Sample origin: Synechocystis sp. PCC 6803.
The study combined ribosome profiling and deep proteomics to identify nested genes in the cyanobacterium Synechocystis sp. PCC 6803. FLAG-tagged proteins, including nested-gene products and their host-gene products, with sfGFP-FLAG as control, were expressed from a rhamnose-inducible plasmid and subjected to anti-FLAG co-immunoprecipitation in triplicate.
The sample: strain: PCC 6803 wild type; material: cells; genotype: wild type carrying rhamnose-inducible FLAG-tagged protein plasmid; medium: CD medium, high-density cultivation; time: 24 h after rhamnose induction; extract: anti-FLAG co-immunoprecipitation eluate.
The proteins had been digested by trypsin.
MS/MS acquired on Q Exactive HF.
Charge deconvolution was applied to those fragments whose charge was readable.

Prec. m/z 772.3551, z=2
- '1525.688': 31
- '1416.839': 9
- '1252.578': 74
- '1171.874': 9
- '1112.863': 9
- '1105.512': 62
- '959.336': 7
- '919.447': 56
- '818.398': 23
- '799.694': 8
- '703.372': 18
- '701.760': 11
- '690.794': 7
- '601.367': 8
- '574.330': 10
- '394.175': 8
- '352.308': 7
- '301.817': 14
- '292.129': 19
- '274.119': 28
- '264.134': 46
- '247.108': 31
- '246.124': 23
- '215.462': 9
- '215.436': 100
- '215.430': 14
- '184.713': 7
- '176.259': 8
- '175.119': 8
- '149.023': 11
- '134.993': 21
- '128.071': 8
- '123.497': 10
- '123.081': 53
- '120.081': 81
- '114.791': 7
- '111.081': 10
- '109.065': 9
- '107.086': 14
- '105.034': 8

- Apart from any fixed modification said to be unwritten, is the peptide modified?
  No reportable modification.

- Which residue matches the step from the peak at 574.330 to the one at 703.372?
  The spacing comes out at 129.042. That corresponds to glutamate (E), residue mass 129.043.

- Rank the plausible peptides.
  QYFGETDETANLR
Chance of being right: 0.99

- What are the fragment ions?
  immonium F: 120.081
y_1: 175.119
a_2: 264.134
b_2-H2O: 274.119
b_2: 292.129
y_5: 574.330
y_6: 703.372
y_7: 818.398
y_8: 919.447
y_10: 1105.512
y_11: 1252.578

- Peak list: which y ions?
  y1, y5, y6, y7, y8, y10 and y11.

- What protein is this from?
  Triosephosphate isomerase (tpiA, Q59994), residues 101 to 113.

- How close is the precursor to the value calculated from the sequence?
  m/z (calc) = 772.3548; error = +0.4 ppm.